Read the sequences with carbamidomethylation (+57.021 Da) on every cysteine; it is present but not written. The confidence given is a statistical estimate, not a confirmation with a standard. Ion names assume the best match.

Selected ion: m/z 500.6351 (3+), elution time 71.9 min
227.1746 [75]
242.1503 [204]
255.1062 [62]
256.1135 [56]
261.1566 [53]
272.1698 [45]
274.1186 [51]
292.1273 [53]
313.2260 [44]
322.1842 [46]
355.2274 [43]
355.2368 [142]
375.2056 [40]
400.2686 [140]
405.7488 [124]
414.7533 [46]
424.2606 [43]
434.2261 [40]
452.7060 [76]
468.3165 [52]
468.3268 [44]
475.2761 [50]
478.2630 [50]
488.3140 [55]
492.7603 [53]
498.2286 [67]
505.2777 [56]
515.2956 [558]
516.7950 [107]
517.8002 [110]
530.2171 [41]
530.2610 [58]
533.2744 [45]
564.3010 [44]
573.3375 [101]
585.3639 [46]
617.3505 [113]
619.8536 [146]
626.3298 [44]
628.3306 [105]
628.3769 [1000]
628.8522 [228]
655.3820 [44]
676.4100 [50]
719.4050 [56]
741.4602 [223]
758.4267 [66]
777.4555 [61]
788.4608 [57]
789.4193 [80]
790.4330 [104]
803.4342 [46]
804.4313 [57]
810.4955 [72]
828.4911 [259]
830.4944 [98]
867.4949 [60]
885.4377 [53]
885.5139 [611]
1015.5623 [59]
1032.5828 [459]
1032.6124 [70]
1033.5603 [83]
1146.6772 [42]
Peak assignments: 628.3769 y5; 885.5139 y8; 515.2956 y4; 1032.5828 y9; 828.4911 y7; 628.8522 y11-NH3++; 741.4602 y6; 242.1503 internal IQ; 355.2368 b3; 400.2686 y3; 405.7488 y7-H2O++; 516.7950 y9++; 573.3375 y10++; 227.1746 b2; 867.4949 y8-H2O; 1015.5623 y9-NH3; 292.1273 internal FGS; 468.3165 b4; 274.1186 internal FGS-H2O; 414.7533 y7++; 655.3820 b6-NH3
First choice: LIQIFGSLLDRPK, probability 0.99
Precursor error: -2.4 ppm | Backbone bonds with an ion: 9 of 12 | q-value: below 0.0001 | Source protein: AAA+ ATPase domain-containing protein (XAT740_LOCUS42161, A0A815W5R0) | Residues: 168-180 | Residues whose order the peaks leave open: R11-K13

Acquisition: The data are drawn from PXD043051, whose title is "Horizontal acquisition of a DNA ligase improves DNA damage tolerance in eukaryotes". The sample analysed here came from Adineta vaga. Sample details: material: whole animal soluble protein extract. The protease used was trypsin. What were the spectra measured on? timsTOF Pro.